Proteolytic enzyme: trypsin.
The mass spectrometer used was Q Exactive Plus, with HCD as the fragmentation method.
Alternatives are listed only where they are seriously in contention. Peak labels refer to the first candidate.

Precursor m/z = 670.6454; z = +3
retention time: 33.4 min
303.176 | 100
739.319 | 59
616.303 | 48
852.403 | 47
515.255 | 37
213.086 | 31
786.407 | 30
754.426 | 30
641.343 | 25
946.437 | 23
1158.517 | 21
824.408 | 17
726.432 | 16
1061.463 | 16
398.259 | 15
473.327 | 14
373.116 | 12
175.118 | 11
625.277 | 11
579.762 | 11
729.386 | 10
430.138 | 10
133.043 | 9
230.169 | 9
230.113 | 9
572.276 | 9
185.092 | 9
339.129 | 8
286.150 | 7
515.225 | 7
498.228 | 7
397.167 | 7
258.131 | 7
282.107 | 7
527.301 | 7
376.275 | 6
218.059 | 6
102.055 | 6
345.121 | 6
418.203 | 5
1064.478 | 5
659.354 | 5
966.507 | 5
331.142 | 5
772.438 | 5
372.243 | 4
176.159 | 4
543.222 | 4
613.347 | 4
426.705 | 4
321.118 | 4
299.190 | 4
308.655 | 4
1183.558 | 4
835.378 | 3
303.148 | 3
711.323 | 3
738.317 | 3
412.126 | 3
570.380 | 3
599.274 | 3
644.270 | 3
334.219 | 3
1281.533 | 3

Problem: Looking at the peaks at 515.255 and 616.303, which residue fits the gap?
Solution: The peaks are 101.048 apart, matching threonine (T) with residue mass 101.048.

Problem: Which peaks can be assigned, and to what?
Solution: 175.118 = y1 +R | 303.176 = y2 +Q | 418.203 = y3 +D | 515.255 = y4 +P | 258.131 = y4++ | 616.303 = y5 +T | 308.655 = y5++ | 729.386 = y6 +I | 786.407 = y7 +G | 946.437 = y8 +C(+57.02) | 1061.463 = y9 +D | 1158.517 = y10 +P | 579.762 = y10++ | 397.167 = b1 +(+229.16)-S(+79.97) | 625.277 = b3 +VE | 739.319 = b4 +N | 852.403 = b5 +L | 1064.478 = b7 +PD | 1281.533 = b9 +C(+57.02)G | 286.150 = y2-NH3 | 498.228 = y4-NH3 | 599.274 = y5-NH3 | 398.259 = b2-H3PO4 | 527.301 = b3-H3PO4 | 641.343 = b4-H3PO4 | 754.426 = b5-H3PO4 | 835.378 = b5-NH3 | 966.507 = b7-H3PO4 | 1183.558 = b9-H3PO4 | 711.323 = a4 | 824.408 = a5 | 185.092 = internal PD-CO | 213.086 = internal PD | 218.059 = internal C(+57.02)G | 331.142 = internal C(+57.02)GI | 373.116 = internal PDC(+57.02) | 430.138 = internal PDC(+57.02)G | 543.222 = internal PDC(+57.02)GI | 644.270 = internal PDC(+57.02)GIT | 102.055 = Imm-E | 133.043 = Imm-C(cam) | 230.169 = intact tag

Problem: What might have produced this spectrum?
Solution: (+229.16)-S(+79.97)VENLPDC(+57.02)GITPDQR (prob. 0.99)

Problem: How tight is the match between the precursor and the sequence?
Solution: The error is +0.8 ppm, given a calculated m/z of 670.6449.

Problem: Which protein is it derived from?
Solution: Phosphatidylinositol 4-kinase beta (pi4kb, Q49GP3), residues 447 to 461.

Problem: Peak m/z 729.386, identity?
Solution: It is y6 at m/z 729.386: the last 6 residues (ITPDQR), charge 1+.